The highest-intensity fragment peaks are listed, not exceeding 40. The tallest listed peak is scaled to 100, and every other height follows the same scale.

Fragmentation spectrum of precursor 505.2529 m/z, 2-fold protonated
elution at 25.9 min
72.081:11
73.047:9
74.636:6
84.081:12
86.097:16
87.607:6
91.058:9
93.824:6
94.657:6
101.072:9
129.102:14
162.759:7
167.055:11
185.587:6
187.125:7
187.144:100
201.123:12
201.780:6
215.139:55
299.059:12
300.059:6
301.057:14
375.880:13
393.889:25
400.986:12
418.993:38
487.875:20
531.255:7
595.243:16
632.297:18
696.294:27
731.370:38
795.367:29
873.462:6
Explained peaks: {"595.243": "y5", "696.294": "y6", "795.367": "y7", "215.139": "b2", "531.255": "y5-CH4SO", "632.297": "y6-CH4SO", "731.370": "y7-CH4SO", "187.144": "a2", "201.123": "VT internal", "72.081": "immonium V", "86.097": "immonium L/I"}
Peptide candidates:
1. TIVTSEM[+15.9949]GR 0.90
Formula: C40H72N12O16S
Calculated mass: 1008.4910 Da
Source protein: Phosphoglucomutase (BATR1942_02255, A0ABN3Z9K5)
Protein positions: 355-363
Observed mass: 1008.491 Da
Residues whose order the peaks leave open: T1-I2, S5-R9

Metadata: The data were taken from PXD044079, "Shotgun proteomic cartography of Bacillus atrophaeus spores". The sample originates from Bacillus atrophaeus ATCC 9372. Sample conditions: strain: ATCC 9372; material: spores; extract: SDS-PAGE single band, trypsin digest. Digested with trypsin. Acquisition instrument: Q Exactive HF.